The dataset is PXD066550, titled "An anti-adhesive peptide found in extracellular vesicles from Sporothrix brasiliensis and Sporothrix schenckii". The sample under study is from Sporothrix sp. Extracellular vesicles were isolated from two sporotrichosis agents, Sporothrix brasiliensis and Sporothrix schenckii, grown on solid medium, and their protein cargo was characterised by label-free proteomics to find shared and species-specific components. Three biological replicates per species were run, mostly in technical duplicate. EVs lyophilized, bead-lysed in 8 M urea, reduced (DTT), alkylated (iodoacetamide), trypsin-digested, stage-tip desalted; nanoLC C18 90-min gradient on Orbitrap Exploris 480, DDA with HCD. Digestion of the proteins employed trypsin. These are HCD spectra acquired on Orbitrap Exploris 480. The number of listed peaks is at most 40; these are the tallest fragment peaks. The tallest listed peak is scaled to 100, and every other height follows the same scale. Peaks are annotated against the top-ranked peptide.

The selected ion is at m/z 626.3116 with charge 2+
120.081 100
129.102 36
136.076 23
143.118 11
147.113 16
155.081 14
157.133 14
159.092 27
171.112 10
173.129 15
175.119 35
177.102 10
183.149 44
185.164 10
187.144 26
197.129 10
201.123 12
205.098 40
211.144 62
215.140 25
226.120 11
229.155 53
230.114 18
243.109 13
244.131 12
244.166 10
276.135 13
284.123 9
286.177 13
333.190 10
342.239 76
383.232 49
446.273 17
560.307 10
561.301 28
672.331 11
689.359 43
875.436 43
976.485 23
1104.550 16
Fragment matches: 120.081 Imm-F | 689.359 y6 | 875.436 y7 | 205.098 b2 | 175.119 y1 | 561.301 y5 | 159.092 Imm-W | 187.144 int. LT-CO | 215.140 int. LT | 976.485 y8 | 230.114 int. GAT | 446.273 y4 | 1104.550 y10 | 276.135 b3 | 672.331 y6-NH3 | 197.129 int. LT-H2O | 177.102 a2 | 333.190 y3
What it could be:
  FGATWQDLTGR (confidence 99%)
Explained intensity: 49%
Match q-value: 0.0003
Neutral mass: 1250.609 Da